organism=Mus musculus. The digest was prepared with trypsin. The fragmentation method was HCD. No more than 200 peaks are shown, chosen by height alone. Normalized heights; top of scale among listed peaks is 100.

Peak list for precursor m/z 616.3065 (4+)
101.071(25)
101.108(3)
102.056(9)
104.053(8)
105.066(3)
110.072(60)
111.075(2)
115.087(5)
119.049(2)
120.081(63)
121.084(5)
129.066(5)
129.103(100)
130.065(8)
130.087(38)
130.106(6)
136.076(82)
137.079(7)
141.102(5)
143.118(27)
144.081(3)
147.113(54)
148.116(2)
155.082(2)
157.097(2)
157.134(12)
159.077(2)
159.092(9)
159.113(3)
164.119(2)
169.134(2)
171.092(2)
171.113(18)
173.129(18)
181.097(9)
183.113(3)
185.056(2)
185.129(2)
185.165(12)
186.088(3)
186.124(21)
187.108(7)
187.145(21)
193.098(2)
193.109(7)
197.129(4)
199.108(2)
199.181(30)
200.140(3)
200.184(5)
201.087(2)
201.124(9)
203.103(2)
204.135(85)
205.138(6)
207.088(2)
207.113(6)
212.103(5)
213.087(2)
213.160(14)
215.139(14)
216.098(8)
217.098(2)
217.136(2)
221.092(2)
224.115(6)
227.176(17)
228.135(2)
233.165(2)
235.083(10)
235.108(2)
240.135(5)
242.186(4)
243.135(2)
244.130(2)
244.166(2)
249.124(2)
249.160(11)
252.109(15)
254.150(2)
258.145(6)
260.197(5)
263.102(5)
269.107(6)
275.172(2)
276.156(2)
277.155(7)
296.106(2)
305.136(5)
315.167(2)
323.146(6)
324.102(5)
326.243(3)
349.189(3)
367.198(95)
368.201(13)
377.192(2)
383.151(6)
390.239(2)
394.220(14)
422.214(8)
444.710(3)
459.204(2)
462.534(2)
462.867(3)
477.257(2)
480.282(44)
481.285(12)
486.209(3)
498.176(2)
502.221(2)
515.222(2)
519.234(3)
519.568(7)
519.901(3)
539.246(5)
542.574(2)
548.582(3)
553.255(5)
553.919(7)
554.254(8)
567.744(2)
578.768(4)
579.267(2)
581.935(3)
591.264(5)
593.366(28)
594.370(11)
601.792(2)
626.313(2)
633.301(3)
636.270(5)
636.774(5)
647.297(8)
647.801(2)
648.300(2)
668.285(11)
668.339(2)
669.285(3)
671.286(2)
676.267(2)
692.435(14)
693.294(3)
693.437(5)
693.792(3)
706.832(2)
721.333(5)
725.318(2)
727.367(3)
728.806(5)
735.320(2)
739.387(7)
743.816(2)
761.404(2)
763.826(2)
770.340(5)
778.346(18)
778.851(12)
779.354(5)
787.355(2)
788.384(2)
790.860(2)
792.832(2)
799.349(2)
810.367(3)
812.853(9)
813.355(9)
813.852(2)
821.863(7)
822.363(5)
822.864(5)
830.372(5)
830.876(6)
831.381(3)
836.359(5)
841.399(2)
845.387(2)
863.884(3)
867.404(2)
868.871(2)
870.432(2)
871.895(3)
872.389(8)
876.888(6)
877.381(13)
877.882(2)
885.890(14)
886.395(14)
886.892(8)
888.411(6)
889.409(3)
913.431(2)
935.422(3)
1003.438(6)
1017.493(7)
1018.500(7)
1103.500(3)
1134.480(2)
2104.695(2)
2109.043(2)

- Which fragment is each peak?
  129.10 y1-H2O, 367.20 y3, 204.14 y2, 136.08 immonium Y, 120.08 immonium F, 110.07 immonium H, 147.11 y1, 480.28 y4, 130.09 y1-NH3, 199.18 int(II-CO), 593.37 y5, 143.12 a2, 101.07 immonium Q, 186.12 y2-H2O, 171.11 b2, 778.35 b13²⁺, 227.18 int(II), 252.11 int(NH), 885.89 b15²⁺, 394.22 a4, 886.40 b15²⁺ M+1, 692.44 y6, 213.16 int(VI), 877.38 b15-NH3²⁺, 368.20 y3 M+1, 481.29 y4 M+1, 778.85 b13²⁺ M+1, 185.17 int(VI-CO), 668.29 b6, 249.16 int(IY-CO), 594.37 y5 M+1, 813.36 b14-H2O²⁺ M+1, 812.85 b14-H2O²⁺, 647.30 b11²⁺, 216.10 int(SQ), 104.05 immonium M, 422.21 b4, 886.89 b15²⁺ M+2, 187.11 y2-NH3, 821.86 b14²⁺, 137.08 immonium Y M+1, 277.16 int(IY), 224.12 int(NH-CO), 323.15 int(ANH), 205.14 y2 M+1, 269.11 int(HM), 130.11 y1-H2O M+1, 876.89 b15-H2O²⁺, 383.15 int(NHM), 121.08 immonium F M+1, 779.35 b13²⁺ M+2, 693.44 y6 M+1, 822.36 b14²⁺ M+1, 553.26 b5, 263.10 int(FD), 822.86 b14²⁺ M+2, 200.18 int(II-CO) M+1, 578.77 b10²⁺, 101.11 immonium K, 519.23 b13³⁺, 326.24 int(VII), 186.09 int(AN), 349.19 y3-H2O, 669.29 b6 M+1, 200.14 int(QV-CO), 935.42 b16²⁺, 148.12 y1 M+1, 498.18 int(NHMD), 647.80 b11²⁺ M+1, 813.85 b14-H2O²⁺ M+2, 111.08 immonium H M+1, 221.09 int(YG), 235.11 int(FD-CO), 390.24 int(IIY), 788.38 y20³⁺, 579.27 b10²⁺ M+1, 193.10 int(YG-CO), 877.88 b15-NH3²⁺ M+1, 648.30 b11²⁺ M+2, 228.14 int(QV), 315.17 int(SQV)

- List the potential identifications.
  VANHMDGFQRHFDSQVIIYGK
How sure: 0.99

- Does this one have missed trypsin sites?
  1 left uncut: after R10.